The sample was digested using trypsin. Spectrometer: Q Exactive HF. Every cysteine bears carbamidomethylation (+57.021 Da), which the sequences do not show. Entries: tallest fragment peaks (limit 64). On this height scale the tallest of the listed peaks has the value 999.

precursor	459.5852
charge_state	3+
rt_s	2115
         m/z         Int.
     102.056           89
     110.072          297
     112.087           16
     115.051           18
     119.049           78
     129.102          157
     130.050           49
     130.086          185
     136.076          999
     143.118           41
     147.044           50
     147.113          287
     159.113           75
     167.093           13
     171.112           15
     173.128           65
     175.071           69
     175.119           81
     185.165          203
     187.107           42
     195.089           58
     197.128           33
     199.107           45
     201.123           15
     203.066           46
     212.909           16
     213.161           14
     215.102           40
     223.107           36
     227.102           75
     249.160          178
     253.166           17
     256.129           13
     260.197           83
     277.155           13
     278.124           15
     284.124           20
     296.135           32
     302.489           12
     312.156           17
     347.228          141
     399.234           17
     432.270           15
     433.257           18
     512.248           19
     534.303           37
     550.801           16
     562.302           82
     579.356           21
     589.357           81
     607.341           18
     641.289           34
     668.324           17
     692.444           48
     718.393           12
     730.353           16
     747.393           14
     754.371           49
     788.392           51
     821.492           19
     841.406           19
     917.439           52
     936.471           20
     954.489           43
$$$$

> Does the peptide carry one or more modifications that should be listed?
No reportable modification.

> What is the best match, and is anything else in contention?
* YLREPEEISIK (very strong)

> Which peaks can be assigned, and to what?
mz,ion
147.113,y1
260.197,y2
347.228,y3
589.357,y5
718.393,y6
550.801,y9 2+
607.341,y10 2+
277.155,b2
433.257,b3
562.302,b4
788.392,b6
917.439,b7
129.102,y1-H2O
130.086,y1-NH3
249.160,a2
534.303,a4
173.128,int(IS-CO)
199.107,int(EP-CO)
201.123,int(IS)
227.102,int(EP)
399.234,int(LRE)
512.248,int(REPE)
102.056,imm(E)
112.087,imm(R-NH3)
136.076,imm(Y)

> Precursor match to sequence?
With a calculated m/z of 459.5855, the error comes to -0.7 ppm.